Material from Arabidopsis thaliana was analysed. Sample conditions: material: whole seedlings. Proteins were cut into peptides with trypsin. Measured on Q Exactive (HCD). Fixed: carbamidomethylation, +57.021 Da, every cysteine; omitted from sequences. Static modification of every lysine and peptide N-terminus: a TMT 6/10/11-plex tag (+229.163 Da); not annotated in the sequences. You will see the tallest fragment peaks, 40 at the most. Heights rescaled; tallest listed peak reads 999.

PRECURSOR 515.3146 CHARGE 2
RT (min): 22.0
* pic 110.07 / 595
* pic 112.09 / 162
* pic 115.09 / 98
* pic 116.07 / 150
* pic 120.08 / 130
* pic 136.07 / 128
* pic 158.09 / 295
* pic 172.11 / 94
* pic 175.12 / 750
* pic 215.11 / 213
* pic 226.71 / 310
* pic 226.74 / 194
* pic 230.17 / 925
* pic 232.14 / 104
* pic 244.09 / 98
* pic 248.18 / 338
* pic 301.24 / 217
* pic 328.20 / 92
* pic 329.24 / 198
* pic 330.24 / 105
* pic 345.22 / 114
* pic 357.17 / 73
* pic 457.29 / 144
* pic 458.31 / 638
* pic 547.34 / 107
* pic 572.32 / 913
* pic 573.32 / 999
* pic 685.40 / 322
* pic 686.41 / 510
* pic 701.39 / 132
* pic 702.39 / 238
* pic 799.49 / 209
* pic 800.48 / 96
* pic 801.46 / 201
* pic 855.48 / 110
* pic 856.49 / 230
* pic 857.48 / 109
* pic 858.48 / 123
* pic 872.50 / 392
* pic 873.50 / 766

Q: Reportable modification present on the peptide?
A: No.

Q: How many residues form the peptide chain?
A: 7 residues in total.

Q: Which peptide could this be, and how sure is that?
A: VQDLLGR
Confidence: 99%
Alternatives: none

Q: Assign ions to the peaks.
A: y1 (175.12), y2 (232.14), y3 (345.22), y4 (458.31), y6 (701.39), b1 (329.24), b2 (457.29), b3 (572.32), b4 (685.40), y1-NH3 (158.09), y2-NH3 (215.11), y3-NH3 (328.20), a1 (301.24), QD internal (244.09), QDL internal (357.17), R-NH3 immonium (112.09), whole tag (230.17)

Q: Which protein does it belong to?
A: Beta-D-xylosidase 1 (BXL1, Q9FGY1), residues 60 to 66 (not unique: other genes encoding it, 3).